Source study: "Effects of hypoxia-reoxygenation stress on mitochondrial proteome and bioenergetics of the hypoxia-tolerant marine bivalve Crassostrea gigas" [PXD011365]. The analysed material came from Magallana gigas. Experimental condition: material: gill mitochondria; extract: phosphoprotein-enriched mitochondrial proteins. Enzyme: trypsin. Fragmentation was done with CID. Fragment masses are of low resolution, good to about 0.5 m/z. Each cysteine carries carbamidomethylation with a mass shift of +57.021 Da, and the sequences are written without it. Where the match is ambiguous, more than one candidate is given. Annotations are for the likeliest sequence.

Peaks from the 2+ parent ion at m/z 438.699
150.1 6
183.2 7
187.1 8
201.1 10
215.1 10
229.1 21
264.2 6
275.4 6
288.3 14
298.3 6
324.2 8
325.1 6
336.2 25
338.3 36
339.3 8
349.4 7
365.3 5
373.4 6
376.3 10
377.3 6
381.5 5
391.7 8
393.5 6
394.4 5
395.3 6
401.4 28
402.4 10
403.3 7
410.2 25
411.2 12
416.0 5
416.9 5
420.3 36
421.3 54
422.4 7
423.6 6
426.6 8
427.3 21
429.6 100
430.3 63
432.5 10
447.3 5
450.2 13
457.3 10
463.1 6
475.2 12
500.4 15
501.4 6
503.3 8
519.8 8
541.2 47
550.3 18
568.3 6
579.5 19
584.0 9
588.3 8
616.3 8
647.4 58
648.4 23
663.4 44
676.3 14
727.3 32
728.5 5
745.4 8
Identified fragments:
y1 +M: 150.1
y2 +W: 336.2
y3 +N: 450.2
y4 +E: 579.5
y5 +P: 676.3
b2 +LS: 201.1
b3 +P: 298.3
b4 +E: 427.3
b5 +N: 541.2
b6 +W: 727.3
y6-H2O: 745.4
b2-H2O: 183.2
parent-H2O(2+): 429.6
b6 iso1: 728.5
Interpretation: LSPENWM - very likely
Mods: none; Formula: C39H57N9O12S; Calculated monoisotopic mass: 875.3847 Da; Matched intensity: 31%; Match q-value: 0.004; Termini: one end was not made by the enzyme